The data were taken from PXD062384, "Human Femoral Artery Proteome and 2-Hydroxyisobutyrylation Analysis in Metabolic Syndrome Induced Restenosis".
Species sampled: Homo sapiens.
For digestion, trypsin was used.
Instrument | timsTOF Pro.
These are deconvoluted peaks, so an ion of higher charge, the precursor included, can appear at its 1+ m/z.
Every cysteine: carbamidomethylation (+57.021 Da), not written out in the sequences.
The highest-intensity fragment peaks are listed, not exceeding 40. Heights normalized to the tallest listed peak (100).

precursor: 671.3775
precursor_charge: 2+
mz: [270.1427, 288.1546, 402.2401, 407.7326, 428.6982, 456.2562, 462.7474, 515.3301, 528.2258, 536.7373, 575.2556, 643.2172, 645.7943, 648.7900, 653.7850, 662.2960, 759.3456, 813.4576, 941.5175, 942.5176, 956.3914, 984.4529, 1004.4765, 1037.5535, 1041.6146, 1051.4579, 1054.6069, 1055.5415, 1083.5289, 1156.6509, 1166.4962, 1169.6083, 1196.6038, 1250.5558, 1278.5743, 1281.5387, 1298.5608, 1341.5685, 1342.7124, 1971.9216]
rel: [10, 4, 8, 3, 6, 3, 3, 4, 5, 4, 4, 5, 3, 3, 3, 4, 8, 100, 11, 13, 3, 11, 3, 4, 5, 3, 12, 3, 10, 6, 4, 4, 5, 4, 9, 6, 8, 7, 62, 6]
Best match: STVLQPSNQVLR (85%)
Modified residues: none
Elemental formula: C57H100N18O19
Calculated monoisotopic mass: 1340.7412 Da
Error: -0.6 ppm
Cleavages seen: 4 of 11
Neutral mass: 1340.740 Da
Termini: one end was not made by the enzyme
Labelled peaks: 813.4576 y7 | 942.5176 y8 M+1 | 1054.6069 y9 | 941.5175 y8 | 270.1427 b3-18 | 288.1546 b3 | 515.3301 y4 | 462.7474 y8-17^2